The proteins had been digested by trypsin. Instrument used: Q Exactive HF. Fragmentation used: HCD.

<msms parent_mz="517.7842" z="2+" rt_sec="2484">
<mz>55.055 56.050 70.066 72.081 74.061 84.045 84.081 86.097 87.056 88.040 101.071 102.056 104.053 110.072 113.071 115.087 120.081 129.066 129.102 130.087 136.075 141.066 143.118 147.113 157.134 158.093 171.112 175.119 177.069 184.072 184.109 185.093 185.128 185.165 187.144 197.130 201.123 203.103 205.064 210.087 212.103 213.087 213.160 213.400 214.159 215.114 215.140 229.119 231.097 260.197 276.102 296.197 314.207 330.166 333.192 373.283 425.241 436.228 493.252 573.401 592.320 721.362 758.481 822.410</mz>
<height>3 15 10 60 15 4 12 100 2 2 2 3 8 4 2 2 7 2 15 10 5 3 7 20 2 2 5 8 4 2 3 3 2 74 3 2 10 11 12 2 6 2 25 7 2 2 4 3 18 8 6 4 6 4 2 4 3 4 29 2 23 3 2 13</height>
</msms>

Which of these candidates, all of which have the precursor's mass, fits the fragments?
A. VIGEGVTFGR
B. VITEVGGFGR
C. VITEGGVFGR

B. The number of matched b and y ions is 3 for A, 8 for B and 6 for C.

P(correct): 99%
Peaks accounted for: 175.119 y1; 436.228 y4; 493.252 y5; 592.320 y6; 721.362 y7; 822.410 y8; 213.160 b2; 314.207 b3; 158.093 y1-NH3; 215.114 y2-NH3; 296.197 b3-H2O; 425.241 b4-H2O; 185.165 a2; 187.144 int. IT-CO; 197.130 int. IT-H2O; 201.123 int. EV-CO; 203.103 int. TE-CO; 213.087 int. TE-H2O; 215.140 int. IT; 229.119 int. EV; 231.097 int. TE; 330.166 int. TEV; 72.081 Imm-V; 74.061 Imm-T; 84.045 Imm-E-H2O; 86.097 Imm-L/I; 102.056 Imm-E; 120.081 Imm-F